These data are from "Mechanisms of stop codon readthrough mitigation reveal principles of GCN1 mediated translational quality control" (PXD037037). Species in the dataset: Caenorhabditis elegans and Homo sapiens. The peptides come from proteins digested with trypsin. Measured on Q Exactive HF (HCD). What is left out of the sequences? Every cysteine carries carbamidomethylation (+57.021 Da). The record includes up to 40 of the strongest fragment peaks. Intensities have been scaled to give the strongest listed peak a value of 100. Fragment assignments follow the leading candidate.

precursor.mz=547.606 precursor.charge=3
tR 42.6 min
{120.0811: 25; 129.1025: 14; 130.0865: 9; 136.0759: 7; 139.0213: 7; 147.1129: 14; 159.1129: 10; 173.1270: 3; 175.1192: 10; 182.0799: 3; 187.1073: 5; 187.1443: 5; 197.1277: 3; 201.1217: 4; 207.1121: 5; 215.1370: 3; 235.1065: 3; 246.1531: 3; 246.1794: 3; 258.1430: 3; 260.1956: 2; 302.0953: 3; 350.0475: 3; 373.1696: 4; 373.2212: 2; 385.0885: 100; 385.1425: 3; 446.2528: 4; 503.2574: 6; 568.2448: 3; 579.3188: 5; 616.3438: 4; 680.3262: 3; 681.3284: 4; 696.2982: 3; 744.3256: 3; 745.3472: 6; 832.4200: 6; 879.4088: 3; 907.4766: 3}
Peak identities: y1+ (175.1192), y2+ (246.1531), y4+ (503.2574), y5+ (616.3438), y7+ (832.4200), b5+ (568.2448), b6+ (696.2982), b8-NH3+ (879.4088)
What it could be:
1) QSHSQQLSEIQEAR, probability 90%
Modifications: none
Calculated mass: 1639.7914 Da
Explained intensity: 12%
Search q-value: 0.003
Protein: HoloCentric chromosome binding Protein (hcp-1, O76447)
Residues: 246-259
Protein's organism: Caenorhabditis elegans